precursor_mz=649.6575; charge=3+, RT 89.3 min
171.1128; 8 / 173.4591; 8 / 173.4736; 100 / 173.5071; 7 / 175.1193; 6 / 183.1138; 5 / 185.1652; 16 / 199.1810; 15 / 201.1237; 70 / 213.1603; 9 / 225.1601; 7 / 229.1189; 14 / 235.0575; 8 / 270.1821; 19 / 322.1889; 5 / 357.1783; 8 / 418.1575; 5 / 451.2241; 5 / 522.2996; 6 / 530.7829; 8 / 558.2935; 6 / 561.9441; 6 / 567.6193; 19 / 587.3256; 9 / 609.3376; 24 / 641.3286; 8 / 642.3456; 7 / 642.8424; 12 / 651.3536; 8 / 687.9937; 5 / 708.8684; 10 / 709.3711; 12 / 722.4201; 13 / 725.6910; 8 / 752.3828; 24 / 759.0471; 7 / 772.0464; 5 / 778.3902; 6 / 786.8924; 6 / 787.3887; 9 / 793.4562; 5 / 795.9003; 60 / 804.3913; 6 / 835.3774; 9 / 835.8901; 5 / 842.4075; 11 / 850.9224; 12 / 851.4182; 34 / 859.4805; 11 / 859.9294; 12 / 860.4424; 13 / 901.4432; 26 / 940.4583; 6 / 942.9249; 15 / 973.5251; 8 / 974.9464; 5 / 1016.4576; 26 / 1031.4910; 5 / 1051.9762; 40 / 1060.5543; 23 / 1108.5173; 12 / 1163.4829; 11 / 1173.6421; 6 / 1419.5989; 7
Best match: DLQSSDQLSNHISSLFR
Posterior probability: 0.99
Error: +0.7 ppm
Cleavages seen: 14 of 16
Observed mass: 1945.951 Da
Stretches of unproven order: D1-L2, S14-L15
Matched peaks:
m/z 175.1193: y1+
m/z 201.1237: a2+
m/z 229.1189: b2+
m/z 322.1889: y2+
m/z 357.1783: b3+
m/z 418.1575: QSSD internal
m/z 522.2996: y4+
m/z 530.7829: y9++
m/z 587.3256: y10++
m/z 609.3376: y5+
m/z 642.3456: y11-H2O++
m/z 642.8424: y11-NH3++
m/z 651.3536: y11++
m/z 708.8684: y12++
m/z 709.3711: y12++ 13C
m/z 722.4201: y6+
m/z 752.3828: y13++
m/z 786.8924: y14-H2O++
m/z 787.3887: y14-NH3++
m/z 795.9003: y14++
m/z 804.3913: b15-H2O++
m/z 850.9224: y15-H2O++
m/z 851.4182: y15-NH3++
m/z 859.4805: y7+
m/z 859.9294: y15++
m/z 973.5251: y8+
m/z 1060.5543: y9+
m/z 1173.6421: y10+

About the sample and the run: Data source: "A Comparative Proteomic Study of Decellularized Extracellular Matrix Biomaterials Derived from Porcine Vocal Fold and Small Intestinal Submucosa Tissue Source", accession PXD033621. The sample comes from Sus scrofa. Recorded for this sample: material: vocal fold; treatment: native (not decellularized). The digesting enzyme was trypsin. The peptides were measured on Orbitrap Fusion.